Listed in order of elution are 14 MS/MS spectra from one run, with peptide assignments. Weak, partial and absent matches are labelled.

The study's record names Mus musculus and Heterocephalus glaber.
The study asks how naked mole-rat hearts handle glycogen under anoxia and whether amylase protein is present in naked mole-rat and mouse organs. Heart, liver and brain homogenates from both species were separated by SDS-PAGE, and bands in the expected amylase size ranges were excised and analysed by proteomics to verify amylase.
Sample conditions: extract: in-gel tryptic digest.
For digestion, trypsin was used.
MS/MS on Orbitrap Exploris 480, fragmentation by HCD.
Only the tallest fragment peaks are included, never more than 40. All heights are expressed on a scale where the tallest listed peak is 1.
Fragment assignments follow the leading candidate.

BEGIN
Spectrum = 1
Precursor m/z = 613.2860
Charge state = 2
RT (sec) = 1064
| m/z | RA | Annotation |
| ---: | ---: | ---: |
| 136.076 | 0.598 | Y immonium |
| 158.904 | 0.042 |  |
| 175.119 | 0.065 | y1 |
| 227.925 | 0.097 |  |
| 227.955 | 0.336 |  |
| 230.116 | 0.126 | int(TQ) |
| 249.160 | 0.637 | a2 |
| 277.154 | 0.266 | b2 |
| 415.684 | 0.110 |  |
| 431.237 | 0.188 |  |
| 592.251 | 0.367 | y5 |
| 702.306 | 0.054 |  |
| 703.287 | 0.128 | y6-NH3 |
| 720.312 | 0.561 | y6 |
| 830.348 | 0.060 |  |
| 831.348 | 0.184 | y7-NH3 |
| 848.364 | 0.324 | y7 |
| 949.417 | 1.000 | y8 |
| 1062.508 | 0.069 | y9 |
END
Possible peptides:
  YLTQQC(cam)GAQ(deam)R 90%
Share of listed intensity explained: 83%; Bonds covered: 6 of 9; Residues the ladder does not order: C6-Q9

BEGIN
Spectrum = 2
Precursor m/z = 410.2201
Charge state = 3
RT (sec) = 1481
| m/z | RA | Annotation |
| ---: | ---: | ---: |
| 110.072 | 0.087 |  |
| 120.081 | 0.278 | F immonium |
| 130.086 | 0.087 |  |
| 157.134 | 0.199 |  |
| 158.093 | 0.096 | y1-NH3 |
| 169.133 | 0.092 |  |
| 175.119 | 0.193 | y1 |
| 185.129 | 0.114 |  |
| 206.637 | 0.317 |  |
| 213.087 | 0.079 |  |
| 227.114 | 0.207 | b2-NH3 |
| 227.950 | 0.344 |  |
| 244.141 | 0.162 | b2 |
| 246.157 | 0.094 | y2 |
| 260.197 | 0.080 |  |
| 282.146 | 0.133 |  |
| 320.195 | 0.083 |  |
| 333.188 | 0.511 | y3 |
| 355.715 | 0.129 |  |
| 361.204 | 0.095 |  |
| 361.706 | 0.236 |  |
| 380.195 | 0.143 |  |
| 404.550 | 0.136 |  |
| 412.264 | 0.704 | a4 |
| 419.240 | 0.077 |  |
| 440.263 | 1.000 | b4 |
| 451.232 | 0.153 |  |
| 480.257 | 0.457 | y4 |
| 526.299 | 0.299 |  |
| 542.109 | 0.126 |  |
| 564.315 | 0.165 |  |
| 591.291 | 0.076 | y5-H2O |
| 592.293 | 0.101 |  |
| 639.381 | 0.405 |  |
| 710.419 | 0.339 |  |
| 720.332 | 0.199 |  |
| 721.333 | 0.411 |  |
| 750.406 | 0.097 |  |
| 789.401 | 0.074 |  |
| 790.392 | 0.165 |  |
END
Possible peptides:
  SRPVPT(-h2o)EFSAR 45%
  SRPVPTE(-h2o)FSAR 40%

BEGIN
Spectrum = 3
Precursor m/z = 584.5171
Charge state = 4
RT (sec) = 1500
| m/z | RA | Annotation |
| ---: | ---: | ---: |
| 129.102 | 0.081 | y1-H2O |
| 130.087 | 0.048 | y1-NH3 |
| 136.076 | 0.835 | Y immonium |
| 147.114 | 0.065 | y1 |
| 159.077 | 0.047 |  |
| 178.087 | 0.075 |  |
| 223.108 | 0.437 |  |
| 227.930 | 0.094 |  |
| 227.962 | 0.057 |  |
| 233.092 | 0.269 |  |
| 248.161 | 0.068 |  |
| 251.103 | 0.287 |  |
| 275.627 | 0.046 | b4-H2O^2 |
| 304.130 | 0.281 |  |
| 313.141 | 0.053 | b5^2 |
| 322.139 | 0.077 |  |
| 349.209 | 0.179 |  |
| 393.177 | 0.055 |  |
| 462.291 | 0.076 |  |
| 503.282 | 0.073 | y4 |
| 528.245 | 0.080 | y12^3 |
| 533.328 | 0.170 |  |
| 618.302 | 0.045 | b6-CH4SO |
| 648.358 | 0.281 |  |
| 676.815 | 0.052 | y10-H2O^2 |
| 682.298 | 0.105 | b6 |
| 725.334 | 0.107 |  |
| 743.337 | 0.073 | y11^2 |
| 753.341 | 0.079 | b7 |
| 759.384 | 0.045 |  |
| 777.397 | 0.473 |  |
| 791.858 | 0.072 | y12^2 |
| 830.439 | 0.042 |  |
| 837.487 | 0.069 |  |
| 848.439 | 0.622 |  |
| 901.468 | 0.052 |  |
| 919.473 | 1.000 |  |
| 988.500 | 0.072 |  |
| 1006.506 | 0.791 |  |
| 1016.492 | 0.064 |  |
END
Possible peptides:
  RYTM(ox)GGAPDYDRSQW(diox)LNEK 35%

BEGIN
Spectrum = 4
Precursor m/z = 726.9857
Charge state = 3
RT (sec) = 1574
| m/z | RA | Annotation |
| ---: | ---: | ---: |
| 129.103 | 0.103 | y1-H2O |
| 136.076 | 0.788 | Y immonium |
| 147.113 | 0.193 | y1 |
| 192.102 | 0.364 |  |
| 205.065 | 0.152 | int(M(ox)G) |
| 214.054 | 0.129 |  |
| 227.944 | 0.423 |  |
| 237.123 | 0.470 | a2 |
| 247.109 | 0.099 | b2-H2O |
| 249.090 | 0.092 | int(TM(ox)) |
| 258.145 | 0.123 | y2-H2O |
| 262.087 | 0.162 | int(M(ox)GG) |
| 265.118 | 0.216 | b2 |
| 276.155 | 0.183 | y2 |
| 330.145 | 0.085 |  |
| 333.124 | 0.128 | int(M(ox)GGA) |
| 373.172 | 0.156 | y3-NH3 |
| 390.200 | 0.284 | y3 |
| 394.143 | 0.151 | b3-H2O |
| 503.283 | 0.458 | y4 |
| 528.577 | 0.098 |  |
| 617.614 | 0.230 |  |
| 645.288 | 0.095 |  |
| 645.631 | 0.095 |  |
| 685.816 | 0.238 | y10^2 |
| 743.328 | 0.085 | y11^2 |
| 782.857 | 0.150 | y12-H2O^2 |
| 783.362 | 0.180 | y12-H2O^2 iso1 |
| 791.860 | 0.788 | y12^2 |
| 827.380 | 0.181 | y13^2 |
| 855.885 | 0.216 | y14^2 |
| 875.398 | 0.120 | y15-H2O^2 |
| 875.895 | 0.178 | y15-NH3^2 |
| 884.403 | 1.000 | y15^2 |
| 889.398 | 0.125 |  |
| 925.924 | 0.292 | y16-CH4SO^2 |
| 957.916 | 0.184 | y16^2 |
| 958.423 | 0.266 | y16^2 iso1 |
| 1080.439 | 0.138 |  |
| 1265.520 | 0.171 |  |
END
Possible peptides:
  YTM(ox)GGAPDYDRSQW(diox)LNEK 80%

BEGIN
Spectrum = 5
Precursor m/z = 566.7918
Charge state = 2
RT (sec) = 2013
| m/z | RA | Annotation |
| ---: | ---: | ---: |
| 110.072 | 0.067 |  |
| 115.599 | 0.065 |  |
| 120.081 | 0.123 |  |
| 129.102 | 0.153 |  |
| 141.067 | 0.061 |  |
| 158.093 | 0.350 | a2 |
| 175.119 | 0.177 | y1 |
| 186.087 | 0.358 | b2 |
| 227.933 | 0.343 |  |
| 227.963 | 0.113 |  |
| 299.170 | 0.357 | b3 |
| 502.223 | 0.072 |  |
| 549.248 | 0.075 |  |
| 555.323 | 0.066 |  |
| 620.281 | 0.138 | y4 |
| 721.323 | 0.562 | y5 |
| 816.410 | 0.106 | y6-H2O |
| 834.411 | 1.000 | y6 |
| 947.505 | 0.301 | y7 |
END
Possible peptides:
  NAILTQW(ox)DR 70%

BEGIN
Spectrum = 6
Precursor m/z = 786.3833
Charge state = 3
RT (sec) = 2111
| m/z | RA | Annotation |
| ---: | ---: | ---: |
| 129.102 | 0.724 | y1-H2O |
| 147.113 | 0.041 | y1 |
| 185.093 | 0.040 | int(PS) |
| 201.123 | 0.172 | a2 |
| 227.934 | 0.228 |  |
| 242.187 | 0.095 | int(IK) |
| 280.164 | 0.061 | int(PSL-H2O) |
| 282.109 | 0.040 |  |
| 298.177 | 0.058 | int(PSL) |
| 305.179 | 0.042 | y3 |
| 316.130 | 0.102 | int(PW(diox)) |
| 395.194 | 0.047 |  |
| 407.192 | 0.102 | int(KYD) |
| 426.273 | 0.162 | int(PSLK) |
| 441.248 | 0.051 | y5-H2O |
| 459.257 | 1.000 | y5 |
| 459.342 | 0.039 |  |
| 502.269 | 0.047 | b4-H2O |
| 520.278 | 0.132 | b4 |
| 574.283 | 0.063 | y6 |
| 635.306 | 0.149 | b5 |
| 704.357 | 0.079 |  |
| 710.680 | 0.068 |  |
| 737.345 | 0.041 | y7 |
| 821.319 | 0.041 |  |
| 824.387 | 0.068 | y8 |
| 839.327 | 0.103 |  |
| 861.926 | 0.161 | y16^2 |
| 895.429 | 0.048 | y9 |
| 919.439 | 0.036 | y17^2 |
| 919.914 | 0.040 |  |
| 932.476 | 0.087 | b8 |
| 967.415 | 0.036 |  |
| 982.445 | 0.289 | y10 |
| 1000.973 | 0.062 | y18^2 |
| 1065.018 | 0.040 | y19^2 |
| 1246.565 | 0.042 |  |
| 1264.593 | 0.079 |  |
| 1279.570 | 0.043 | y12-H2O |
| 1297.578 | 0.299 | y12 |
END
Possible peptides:
  DIKYDPSLKPW(diox)SASYDPGSAK 90%
Share of listed intensity explained: 83%; Bonds covered: 14 of 20; Residues the ladder does not order: D1-I2, P6-L8, P10-W11, P17-G18, S19-A20

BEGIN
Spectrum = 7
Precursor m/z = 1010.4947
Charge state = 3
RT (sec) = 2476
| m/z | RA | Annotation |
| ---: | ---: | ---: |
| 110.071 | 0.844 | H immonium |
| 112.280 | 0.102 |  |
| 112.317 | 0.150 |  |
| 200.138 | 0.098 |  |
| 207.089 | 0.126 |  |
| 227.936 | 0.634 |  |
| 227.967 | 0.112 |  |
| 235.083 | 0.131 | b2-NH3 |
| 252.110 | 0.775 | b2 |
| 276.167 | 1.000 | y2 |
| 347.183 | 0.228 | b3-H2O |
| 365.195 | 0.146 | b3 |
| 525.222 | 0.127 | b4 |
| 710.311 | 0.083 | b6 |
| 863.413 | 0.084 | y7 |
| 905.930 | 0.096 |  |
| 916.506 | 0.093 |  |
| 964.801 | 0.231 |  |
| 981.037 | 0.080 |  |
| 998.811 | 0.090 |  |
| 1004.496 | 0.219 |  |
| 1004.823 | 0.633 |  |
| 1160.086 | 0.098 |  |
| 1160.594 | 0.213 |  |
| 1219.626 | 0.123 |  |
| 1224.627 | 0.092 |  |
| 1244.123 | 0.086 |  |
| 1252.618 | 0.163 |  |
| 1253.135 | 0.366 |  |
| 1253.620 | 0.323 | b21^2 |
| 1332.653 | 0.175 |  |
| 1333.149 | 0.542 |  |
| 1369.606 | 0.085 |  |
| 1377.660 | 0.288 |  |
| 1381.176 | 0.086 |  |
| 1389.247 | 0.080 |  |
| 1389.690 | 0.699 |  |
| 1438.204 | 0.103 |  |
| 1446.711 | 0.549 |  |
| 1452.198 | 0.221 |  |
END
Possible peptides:
  HNLC(cam)GQTEEEKIRVDILENQVMDTR selected as M+2 60%
  HNLC(cam)GQTEEEKIRVDILEN(deam)QVMDTR selected as M+1 15%
  HNLC(cam)GQ(deam)TEEEKIRVDILENQVMDTR selected as M+1 10%

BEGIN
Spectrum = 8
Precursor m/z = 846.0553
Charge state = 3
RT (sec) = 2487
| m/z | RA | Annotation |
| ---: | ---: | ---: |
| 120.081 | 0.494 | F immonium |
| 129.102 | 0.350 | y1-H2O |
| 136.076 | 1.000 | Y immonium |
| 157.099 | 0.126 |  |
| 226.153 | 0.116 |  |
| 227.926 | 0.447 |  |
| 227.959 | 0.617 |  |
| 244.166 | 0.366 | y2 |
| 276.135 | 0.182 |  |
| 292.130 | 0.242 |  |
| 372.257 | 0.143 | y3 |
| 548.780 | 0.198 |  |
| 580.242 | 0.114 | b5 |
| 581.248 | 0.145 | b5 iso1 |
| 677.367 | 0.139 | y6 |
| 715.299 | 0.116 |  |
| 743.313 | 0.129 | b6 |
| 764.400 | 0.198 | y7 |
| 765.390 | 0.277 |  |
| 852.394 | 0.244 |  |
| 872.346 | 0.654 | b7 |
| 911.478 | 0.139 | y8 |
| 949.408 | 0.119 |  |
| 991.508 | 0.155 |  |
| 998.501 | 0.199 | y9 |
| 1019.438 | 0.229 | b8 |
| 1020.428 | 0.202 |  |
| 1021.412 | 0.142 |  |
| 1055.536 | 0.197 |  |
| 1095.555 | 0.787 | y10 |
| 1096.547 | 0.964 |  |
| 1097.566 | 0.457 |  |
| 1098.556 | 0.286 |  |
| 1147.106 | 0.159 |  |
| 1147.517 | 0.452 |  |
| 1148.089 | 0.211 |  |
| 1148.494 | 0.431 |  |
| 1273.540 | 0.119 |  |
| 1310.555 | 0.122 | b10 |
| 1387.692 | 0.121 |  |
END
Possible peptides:
  APTYM(ox)YEFQYQPSFSSSMKPK selected as M+3 95%
Share of listed intensity explained: 44%; Bonds covered: 12 of 20; Residues the ladder does not order: A1-M5, Q9-Y10, S16-M18, P20-K21

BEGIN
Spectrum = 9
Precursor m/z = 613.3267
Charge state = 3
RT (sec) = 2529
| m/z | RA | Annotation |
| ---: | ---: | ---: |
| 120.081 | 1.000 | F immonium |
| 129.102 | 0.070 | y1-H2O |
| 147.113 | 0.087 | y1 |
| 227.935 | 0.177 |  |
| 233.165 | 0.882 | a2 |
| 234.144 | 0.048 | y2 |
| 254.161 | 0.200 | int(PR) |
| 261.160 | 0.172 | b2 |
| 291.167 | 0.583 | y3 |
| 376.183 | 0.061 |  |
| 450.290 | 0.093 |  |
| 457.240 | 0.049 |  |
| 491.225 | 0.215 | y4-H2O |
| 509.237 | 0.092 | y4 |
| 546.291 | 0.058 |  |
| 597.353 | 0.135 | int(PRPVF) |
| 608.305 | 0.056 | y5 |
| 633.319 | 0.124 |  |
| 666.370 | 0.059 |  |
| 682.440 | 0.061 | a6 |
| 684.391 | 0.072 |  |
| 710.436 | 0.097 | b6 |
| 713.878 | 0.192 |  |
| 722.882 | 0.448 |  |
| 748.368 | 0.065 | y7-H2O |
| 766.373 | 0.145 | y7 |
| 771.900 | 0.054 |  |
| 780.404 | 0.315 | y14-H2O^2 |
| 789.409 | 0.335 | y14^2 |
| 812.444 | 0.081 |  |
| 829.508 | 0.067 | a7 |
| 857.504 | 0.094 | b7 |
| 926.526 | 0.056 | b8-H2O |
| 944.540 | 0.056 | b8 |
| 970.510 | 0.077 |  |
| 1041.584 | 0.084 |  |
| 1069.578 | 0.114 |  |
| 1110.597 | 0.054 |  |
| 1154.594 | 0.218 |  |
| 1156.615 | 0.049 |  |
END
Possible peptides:
  FLPRPVFSQSAVW(diox)GSK 90%
Share of listed intensity explained: 70%; Bonds covered: 10 of 15; Residues the ladder does not order: F1-L2, P3-V6, S10-A11

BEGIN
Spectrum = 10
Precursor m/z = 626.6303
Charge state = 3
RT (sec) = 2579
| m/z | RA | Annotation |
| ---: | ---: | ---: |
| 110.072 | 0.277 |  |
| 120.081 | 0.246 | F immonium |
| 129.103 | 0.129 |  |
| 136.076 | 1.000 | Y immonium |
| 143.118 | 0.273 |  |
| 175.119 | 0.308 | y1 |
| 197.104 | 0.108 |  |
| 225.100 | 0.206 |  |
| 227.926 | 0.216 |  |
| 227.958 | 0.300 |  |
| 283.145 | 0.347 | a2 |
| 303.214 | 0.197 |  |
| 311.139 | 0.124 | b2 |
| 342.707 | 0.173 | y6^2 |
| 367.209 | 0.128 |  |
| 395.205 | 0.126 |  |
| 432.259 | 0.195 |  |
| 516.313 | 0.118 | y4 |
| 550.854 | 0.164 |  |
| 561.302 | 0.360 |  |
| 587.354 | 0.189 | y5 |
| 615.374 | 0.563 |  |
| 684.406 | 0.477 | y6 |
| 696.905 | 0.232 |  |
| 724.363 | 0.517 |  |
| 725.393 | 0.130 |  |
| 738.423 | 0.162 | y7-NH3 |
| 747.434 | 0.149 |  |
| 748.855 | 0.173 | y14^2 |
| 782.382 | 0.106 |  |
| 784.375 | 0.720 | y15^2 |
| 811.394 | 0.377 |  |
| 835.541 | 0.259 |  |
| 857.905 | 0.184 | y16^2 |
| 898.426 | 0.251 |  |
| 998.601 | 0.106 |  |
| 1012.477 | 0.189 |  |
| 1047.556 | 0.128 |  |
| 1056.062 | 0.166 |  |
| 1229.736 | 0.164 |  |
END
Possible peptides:
  YFAGTMAEETAPAVLER with a sodium ion in place of a proton (+21.982 Da) (unlocalised) 40%

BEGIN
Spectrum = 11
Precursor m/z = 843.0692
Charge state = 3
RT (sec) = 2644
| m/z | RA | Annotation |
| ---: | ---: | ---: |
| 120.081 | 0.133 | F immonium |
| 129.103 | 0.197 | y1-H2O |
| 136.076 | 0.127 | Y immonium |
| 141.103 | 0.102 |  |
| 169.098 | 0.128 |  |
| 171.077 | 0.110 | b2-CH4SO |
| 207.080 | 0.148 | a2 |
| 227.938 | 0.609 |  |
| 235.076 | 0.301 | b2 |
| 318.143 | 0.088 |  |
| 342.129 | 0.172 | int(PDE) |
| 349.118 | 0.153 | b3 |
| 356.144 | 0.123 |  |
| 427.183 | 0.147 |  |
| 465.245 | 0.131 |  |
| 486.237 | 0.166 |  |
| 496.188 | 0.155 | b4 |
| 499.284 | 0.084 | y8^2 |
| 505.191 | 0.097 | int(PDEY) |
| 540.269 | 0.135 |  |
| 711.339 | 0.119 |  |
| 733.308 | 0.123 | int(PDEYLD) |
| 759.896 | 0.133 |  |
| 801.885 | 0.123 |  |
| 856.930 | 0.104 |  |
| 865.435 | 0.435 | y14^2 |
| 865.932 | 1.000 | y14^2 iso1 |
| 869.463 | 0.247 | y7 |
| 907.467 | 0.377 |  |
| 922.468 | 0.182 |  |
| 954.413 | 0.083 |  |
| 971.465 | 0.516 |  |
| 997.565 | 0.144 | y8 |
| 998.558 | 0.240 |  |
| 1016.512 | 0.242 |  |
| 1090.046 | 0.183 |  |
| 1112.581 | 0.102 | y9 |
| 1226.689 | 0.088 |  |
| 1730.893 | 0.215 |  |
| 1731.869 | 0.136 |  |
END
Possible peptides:
  M(ox)SNFSTIPDEYLDKGFSFQRK selected as M+1 60%
  M(ox)SNFSTIPDEYLDKGFSFQ(deam)RK 30%

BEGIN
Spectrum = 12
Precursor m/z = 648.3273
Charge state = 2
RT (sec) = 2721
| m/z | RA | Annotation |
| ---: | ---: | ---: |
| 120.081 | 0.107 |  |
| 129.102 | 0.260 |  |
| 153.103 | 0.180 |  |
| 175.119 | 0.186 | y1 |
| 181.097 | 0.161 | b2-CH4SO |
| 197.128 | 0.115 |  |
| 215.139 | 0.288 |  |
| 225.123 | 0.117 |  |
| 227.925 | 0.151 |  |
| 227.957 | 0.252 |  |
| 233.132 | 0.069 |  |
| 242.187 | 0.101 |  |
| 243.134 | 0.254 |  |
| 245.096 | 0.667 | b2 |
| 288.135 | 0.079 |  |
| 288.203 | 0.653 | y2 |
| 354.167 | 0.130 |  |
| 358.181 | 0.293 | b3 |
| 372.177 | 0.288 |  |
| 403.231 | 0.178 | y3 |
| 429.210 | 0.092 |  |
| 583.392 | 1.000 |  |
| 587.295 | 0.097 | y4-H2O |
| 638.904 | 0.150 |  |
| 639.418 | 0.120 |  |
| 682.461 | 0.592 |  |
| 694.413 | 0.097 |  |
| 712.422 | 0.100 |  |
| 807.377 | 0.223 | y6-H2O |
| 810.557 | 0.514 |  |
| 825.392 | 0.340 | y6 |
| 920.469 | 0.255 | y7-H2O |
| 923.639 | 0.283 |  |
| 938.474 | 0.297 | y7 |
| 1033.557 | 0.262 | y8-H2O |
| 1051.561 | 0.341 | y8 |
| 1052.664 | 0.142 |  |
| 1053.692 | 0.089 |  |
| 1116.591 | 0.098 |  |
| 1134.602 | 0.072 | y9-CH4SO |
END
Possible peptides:
  PM(ox)ILGYW(ox)DLR 70%

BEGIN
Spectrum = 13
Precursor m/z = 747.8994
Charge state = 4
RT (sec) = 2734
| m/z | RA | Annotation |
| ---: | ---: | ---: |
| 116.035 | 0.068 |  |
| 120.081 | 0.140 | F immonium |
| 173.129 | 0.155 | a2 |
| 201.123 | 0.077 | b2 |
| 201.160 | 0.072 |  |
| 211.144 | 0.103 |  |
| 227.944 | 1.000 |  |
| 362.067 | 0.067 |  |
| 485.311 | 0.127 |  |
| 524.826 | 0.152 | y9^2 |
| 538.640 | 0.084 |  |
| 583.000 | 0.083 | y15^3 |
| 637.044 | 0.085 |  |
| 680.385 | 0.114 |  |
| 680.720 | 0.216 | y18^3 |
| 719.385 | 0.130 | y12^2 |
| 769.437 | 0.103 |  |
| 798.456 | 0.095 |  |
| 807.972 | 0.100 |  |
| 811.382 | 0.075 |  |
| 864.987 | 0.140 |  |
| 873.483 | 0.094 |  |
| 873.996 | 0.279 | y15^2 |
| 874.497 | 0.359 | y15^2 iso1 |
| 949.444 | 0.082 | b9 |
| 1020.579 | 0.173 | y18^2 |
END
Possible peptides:
  SIFASAENEPPVPLVGNW(diox)RPPQPLKGR 35%

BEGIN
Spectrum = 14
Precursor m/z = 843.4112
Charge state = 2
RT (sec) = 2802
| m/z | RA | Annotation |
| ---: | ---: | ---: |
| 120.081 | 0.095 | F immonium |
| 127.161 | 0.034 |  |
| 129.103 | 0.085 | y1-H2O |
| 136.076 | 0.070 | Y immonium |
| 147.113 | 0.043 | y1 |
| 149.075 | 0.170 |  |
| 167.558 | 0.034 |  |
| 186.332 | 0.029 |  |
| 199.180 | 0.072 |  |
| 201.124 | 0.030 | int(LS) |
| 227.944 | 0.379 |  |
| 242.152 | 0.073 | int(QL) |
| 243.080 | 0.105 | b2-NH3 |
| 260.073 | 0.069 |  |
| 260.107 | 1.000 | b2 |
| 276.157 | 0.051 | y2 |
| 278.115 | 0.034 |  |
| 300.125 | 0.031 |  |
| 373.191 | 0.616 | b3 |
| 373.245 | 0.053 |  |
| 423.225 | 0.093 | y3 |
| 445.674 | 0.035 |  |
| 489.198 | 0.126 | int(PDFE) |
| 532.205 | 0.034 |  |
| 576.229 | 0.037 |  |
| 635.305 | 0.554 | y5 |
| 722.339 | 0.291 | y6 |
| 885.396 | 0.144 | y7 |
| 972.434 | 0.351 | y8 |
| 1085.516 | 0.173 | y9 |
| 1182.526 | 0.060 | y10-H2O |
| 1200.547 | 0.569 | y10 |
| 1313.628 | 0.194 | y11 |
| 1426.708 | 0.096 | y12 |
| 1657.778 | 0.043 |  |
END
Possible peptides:
  MQLIN(deam)LSYSPDFEK 99%
Share of listed intensity explained: 82%; Bonds covered: 11 of 13; Residues the ladder does not order: M1-Q2, P10-D11